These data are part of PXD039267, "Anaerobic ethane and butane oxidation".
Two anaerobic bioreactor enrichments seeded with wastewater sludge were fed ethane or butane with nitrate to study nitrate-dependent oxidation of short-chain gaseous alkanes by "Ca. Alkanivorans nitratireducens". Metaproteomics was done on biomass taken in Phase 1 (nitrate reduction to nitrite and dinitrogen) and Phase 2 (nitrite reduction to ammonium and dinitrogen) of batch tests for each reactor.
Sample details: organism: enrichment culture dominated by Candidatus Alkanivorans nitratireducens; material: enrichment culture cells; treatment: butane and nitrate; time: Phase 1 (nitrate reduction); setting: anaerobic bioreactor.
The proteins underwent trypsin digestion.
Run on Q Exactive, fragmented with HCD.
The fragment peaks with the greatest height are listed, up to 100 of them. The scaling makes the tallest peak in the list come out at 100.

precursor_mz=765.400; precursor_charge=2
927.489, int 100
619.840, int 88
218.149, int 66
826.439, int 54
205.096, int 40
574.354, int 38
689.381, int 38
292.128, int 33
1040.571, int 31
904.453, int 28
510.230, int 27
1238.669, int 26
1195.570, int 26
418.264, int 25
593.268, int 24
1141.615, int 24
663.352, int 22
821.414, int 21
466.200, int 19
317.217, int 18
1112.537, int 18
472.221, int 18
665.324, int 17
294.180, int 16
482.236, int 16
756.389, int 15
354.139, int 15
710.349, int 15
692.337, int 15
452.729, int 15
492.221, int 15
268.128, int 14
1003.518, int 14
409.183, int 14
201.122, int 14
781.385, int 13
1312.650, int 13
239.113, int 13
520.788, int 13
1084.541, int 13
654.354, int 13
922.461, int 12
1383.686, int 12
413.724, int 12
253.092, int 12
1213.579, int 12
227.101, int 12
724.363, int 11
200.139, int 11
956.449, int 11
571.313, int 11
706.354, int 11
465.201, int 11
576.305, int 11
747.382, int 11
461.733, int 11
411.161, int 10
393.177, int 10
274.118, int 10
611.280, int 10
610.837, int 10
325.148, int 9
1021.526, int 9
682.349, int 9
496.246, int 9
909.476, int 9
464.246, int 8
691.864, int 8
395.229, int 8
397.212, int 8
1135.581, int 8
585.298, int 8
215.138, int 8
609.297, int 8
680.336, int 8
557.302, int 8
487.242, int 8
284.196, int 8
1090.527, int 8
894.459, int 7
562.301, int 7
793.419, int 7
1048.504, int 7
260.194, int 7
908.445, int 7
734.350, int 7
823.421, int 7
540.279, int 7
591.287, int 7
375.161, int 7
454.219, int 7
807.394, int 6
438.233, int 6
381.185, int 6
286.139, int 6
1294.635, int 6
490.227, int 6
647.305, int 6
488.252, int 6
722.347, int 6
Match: FGSPTITHDGVTVAK
Posterior probability: 99%
Chemical formula: C68H108N18O22 | Intensity explained: 63% | Bond coverage: 13 of 14 | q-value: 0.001 | Order not fixed by the main ion series: G10-V11
Peaks accounted for:
  200.139 y2-H2O
  201.122 y2-NH3
  205.096 b2
  215.138 internal-TI
  218.149 y2
  239.113 internal-TH
  253.092 internal-HD
  268.128 internal-SPT-H2O
  274.118 b3-H2O
  286.139 internal-SPT
  292.128 b3
  317.217 y3
  354.139 internal-THD
  409.183 internal-HDGV
  411.161 internal-THDG
  413.724 y8^2
  418.264 y4
  464.246 y9^2
  472.221 b5-H2O
  490.227 b5
  520.788 y10^2
  571.313 y11^2
  574.354 y6
  585.298 b6-H2O
  610.837 y12-H2O^2
  619.840 y12^2
  654.354 y13-H2O^2
  663.352 y13^2
  665.324 internal-PTITHD
  689.381 y7
  691.864 y14^2
  756.389 precursor-H2O^2
  826.439 y8
  909.476 y9-H2O
  927.489 y9
  956.449 b9
  1040.571 y10
  1084.541 a11
  1112.537 b11
  1141.615 y11
  1195.570 b12-H2O
  1213.579 b12
  1238.669 y12
  1294.635 b13-H2O
  1312.650 b13
  1383.686 b14